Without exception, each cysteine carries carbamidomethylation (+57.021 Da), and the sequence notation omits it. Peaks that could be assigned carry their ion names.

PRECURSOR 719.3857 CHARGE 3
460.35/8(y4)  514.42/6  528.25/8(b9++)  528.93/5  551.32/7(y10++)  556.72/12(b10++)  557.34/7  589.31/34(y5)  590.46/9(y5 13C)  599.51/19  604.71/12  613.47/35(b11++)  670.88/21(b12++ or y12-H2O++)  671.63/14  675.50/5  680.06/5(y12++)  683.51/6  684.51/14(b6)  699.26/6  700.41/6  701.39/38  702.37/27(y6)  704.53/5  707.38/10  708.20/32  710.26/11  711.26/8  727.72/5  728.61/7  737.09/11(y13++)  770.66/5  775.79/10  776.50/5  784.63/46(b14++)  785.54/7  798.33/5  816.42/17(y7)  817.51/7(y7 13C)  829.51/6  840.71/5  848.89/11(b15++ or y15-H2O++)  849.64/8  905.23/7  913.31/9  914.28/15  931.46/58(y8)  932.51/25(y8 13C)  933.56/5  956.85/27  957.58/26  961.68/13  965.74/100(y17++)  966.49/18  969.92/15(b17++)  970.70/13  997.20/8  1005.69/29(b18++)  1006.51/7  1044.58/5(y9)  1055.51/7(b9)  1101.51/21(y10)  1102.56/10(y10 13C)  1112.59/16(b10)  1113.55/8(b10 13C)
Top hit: IISKIENQEGIDNIEEIAK, 99%
Molecular formula: C93H158N24O34
Theoretical neutral mass: 2155.1372 Da
Error: -0.9 ppm
Explained intensity: 59%
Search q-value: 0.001
Organism: Borreliella burgdorferi
Measured neutral mass: 2155.135 Da
Residues the ladder does not order: S3-E6, Q8-E9, E16-I17

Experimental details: Sample origin: Borreliella burgdorferi. Recorded for this sample: run type: fraction series; strain: B31-5A4; material: cell lysate; medium: BSK-II medium; extract: glycerol gradient 10-40% fraction; fraction: fraction 5. The peptides result from digestion with trypsin. Acquired on LTQ Orbitrap Velos with CID. Low-resolution MS/MS; allow 0.5 m/z on fragment masses.